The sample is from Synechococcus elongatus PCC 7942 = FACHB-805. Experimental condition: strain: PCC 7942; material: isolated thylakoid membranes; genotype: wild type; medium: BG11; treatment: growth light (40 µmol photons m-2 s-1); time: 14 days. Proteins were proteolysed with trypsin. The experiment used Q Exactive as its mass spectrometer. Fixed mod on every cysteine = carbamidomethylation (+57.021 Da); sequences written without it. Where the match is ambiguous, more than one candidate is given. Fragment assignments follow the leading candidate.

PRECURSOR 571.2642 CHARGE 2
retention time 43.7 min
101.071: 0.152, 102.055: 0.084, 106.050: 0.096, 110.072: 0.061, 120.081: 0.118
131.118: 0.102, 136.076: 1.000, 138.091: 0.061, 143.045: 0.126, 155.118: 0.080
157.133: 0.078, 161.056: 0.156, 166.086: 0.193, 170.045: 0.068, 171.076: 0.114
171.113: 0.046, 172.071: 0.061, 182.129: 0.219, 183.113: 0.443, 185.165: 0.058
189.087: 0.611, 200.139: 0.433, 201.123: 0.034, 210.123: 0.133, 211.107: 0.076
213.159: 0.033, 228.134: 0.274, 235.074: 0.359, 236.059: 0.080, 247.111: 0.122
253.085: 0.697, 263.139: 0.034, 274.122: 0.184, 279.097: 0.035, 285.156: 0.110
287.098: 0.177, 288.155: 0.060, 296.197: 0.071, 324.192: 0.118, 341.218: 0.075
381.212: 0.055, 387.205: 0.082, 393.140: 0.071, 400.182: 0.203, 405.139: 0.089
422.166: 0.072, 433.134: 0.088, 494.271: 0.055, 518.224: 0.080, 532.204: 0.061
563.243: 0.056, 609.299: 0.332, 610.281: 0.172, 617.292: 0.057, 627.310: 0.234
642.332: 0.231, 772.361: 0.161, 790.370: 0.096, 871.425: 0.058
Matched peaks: 106.050: y1 +S, 253.085: y2 +M(+15.99), 228.134: b2 +QV, 341.218: b3 +L, 627.310: b6 +GND, 790.370: b7 +Y, 189.087: y2-CH4SO, 235.074: y2-H2O, 288.155: y3-CH4SO, 210.123: b2-H2O, 211.107: b2-NH3, 324.192: b3-NH3, 381.212: b4-NH3, 494.271: b5-H2O, 609.299: b6-H2O, 610.281: b6-NH3, 772.361: b7-H2O, 871.425: b8-H2O, 101.071: a1, 200.139: a2, 171.113: LG internal, 172.071: GN internal, 185.165: VL-CO internal, 213.159: VL internal, 247.111: VM(+15.99) internal, 263.139: YV internal, 279.097: DY internal, 285.156: LGN internal, 287.098: GND internal, 393.140: NDY internal, 400.182: LGND internal, 136.076: Imm-Y
Candidate sequences:
1. QVLGNDYVM(+15.99)S (99%)
Mods: oxidation on M9
Mass error: +1.5 ppm
Intensity explained: 67%
Backbone bonds with an ion: 6 of 9
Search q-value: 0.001
Protein match: Phycobilisome rod linker polypeptide (Synpcc7942_1049, Q31PE0)
Protein positions: 42-51
Taxon: Synechococcus elongatus
Measured neutral mass: 1140.514 Da
Termini: one end was not made by the enzyme
Order not fixed by the main ion series: Q1-V2, G4-D6